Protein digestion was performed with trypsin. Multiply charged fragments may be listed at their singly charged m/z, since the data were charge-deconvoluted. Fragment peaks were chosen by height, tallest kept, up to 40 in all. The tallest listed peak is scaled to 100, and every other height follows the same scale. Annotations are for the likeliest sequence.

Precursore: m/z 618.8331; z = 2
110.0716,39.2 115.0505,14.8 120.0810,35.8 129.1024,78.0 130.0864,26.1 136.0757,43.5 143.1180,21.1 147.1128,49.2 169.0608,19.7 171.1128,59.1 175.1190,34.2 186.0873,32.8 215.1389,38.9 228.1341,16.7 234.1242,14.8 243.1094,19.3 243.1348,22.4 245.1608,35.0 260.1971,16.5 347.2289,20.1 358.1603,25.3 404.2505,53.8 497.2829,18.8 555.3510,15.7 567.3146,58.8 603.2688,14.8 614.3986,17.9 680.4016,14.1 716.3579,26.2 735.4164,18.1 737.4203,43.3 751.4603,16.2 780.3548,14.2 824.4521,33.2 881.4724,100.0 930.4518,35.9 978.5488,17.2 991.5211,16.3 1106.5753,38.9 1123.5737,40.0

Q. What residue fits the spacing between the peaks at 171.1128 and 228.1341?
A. The gap is 57.0213, which matches glycine (G), residue mass 57.0215.

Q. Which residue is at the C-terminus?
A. It is lysine (K).

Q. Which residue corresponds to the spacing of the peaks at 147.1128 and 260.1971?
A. Gap of 113.0843 observed, consistent with residue mass 113.0841 for leucine or isoleucine (L/I).

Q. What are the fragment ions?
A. y1 at 147.1128 | y2 at 260.1971 | y3 at 347.2289 | y4 at 404.2505 | y5 at 567.3146 | y6 at 680.4016 | y7 at 737.4203 | y8 at 824.4521 | y9 at 881.4724 | y12 at 1123.5737 | b2 at 171.1128 | b3 at 228.1341 | y1-18 at 129.1024 | y1-17 at 130.0864 | y10-18 at 991.5211 | a2 at 143.1180 | int. GG at 115.0505 | int. GQ at 186.0873 | int. GGQ at 243.1094 | immonium Y at 136.0757

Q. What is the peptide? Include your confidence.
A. LGGQGSGLYGSLK (high, 99%)